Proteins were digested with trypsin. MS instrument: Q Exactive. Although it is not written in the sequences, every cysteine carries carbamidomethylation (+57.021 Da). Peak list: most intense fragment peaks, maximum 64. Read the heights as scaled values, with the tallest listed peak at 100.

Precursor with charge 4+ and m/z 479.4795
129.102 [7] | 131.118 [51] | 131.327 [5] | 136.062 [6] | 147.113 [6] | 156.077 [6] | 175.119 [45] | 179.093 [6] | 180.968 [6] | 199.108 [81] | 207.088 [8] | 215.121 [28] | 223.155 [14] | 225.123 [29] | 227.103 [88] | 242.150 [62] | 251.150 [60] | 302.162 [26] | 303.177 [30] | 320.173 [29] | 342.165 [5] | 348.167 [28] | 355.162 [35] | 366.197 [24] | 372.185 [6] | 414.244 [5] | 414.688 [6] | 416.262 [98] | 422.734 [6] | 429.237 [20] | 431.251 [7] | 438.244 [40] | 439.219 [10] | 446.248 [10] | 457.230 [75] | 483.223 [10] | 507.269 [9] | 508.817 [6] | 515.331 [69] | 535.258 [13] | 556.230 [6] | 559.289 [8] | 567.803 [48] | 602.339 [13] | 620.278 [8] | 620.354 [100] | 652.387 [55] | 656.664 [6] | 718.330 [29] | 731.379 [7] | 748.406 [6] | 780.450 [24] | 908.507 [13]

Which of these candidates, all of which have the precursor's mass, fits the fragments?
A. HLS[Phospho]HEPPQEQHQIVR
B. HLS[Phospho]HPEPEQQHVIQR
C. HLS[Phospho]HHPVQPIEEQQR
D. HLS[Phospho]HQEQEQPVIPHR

Answer: B, HLS[Phospho]HPEPEQQHVIQR.

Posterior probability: 99%
Identified fragments: {"416.262": "y(3)", "227.103": "int(PE)", "199.108": "int(PE-CO)", "457.230": "b(4)-H3PO4", "515.331": "y(4)", "242.150": "int(IQ)", "251.150": "b(2)", "652.387": "y(5)", "567.803": "y(9)(2+)", "175.119": "y(1)", "355.162": "int(PEQ)", "303.177": "y(2)", "320.173": "b(3)-H3PO4", "780.450": "y(6)", "223.155": "a(2)", "908.507": "y(7)", "483.223": "int(PEQQ)", "446.248": "y(7)-NH3(2+)", "620.278": "int(PEQQH)", "559.289": "y(9)-NH3(2+)", "342.165": "b(6)-H3PO4(2+)"}